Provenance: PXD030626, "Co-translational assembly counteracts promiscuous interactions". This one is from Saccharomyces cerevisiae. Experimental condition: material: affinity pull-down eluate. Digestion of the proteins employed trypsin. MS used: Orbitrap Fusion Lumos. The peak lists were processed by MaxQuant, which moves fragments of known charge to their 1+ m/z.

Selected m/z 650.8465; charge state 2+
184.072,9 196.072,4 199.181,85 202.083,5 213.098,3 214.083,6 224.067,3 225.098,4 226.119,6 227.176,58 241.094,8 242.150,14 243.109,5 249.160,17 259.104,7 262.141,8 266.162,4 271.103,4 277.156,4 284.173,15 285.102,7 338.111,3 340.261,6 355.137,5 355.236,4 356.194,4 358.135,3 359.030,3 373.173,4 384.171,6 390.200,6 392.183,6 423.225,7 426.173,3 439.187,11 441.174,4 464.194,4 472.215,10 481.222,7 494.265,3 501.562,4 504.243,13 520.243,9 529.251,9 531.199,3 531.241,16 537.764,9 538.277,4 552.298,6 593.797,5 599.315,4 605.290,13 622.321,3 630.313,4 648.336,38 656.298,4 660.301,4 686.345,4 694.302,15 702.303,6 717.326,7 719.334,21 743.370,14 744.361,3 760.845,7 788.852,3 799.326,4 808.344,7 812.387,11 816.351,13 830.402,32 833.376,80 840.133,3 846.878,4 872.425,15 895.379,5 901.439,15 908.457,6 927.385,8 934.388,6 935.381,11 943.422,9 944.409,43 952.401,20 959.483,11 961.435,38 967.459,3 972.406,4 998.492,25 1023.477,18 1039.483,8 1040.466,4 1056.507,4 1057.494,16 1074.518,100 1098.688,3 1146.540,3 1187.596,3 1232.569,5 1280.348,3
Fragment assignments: 199.181 a2 | 227.176 b2 | 242.150 internal LQ | 243.109 internal QN | 262.141 y2 | 340.261 b3 | 355.236 internal ILQ | 356.194 internal LQN | 358.135 internal NQD | 373.173 y3-NH3 | 390.200 y3 | 472.215 y8-H2O 2+ | 481.222 y8 2+ | 504.243 y4 | 529.251 y9-NH3 2+ | 537.764 y9 2+ | 605.290 y5 | 702.303 y6-NH3 | 719.334 y6 | 816.351 y7-NH3 | 833.376 y7 | 943.422 y8-H2O | 944.409 y8-NH3 | 961.435 y8 | 1056.507 y9-H2O | 1057.494 y9-NH3 | 1074.518 y9 | 1187.596 y10
Likeliest peptide: LILQNNTNQDK
Assignment confidence: near certain
Mods: none | Chemical formula: C54H93N17O20 | Bond coverage: 9 of 10 | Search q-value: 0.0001 | Taxon: Saccharomyces cerevisiae | Observed mass: 1299.678 Da